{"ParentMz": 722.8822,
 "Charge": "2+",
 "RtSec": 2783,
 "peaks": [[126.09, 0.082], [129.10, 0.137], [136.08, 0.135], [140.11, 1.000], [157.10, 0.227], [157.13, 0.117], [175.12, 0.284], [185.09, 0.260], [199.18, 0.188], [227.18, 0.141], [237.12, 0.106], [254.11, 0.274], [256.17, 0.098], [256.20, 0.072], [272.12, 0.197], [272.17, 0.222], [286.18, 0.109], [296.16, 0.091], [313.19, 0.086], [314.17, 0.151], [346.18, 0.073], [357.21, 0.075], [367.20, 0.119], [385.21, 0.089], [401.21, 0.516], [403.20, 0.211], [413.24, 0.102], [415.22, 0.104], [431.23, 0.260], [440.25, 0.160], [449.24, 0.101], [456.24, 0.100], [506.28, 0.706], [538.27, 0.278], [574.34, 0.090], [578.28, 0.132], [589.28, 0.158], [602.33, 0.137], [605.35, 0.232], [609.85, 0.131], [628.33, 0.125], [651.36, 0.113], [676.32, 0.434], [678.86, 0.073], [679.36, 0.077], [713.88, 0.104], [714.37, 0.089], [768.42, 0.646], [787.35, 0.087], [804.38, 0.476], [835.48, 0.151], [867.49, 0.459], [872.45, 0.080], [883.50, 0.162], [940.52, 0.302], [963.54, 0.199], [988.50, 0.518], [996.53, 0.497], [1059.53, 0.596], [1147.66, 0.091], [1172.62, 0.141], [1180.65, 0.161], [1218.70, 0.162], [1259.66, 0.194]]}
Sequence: YTK(+56.03)EVYVPHPR 0.90
Modified residues: propionylation on K3 | Theoretical neutral mass: 1443.7510 Da | Intensity explained: 32% | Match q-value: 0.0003 | Source protein: Large ribosomal subunit protein bL27m (MRPL27, Q9P0M9) | Position in protein: 99-109 | Measured neutral mass: 1443.750 Da | Stretches of unproven order: Y1-T2, P8-H9
Fragment annotation: 175.12 y1, 272.17 y2, 506.28 y4, 605.35 y5, 768.42 y6, 867.49 y7, 996.53 y8, 1180.65 y9, 449.24 b3, 578.28 b4, 431.23 b3-H2O, 237.12 a2, 713.88 precursor-H2O++, 714.37 precursor-NH3++, 413.24 int. K(+56.03)EV, 415.22 int. TK(+56.03)E, 136.08 Y immonium

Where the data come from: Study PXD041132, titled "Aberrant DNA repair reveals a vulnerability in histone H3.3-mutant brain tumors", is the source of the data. Sample from Homo sapiens. Recorded for this sample: strain: U2OS; material: cells (histone gel bands from total extract). Digestion protease: trypsin. Setup: Q Exactive HF, HCD.